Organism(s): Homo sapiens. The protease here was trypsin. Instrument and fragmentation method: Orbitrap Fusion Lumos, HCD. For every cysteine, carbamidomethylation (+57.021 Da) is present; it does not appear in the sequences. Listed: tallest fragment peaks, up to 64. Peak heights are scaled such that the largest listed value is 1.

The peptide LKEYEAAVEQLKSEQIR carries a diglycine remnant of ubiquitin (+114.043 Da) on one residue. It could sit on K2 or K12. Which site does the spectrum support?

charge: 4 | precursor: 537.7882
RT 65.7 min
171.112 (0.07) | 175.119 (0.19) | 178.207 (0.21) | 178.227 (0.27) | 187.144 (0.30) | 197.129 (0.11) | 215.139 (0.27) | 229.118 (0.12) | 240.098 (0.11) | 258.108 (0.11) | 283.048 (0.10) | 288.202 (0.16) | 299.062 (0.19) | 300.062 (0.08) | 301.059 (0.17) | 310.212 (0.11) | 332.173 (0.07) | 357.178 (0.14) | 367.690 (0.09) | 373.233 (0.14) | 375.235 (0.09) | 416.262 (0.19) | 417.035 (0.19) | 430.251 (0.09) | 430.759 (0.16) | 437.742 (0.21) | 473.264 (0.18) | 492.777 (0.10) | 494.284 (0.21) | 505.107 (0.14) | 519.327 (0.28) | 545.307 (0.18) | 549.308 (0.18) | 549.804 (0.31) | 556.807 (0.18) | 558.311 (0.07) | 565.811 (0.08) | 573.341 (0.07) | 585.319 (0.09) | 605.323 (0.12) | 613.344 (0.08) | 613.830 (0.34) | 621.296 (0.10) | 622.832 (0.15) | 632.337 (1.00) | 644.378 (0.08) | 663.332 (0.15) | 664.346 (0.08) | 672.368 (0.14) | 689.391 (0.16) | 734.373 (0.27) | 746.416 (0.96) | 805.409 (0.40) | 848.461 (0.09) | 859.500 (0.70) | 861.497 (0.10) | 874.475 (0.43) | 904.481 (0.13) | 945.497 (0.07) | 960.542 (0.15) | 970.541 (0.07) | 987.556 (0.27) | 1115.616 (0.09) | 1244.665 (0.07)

There is a fit between b7+ at 805.409, y6+ at 874.475 and y7+ at 987.556 and K12, and none between b7+ at 805.409, y6+ at 874.475 and y7+ at 987.556 and K2. Site assignment: K12 (LKEYEAAVEQLK[+114.0429]SEQIR).

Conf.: very high, 99%
Interpreted peaks: y5+ at 632.337; y6+ at 874.475; b7+ at 805.409; y9-H2O++ at 613.830; y8-NH3++ at 549.804; y7+ at 987.556; b6+ at 734.373; y6++ at 437.742; y7++ at 494.284; y3+ at 416.262; y1+ at 175.119; y8-H2O++ at 549.308; y4+ at 545.307; y2+ at 288.202; y9++ at 622.832; b5+ at 663.332; y10++ at 672.368; int VEQ at 357.178; b8+ at 904.481; int VE at 229.118; int EQ at 258.108; int EQ-H2O at 240.098; b6++ at 367.690; y8+ at 1115.616; b5++ at 332.173; y9+ at 1244.665; int AV at 171.112; y7-NH3+ at 970.541; y8++ at 558.311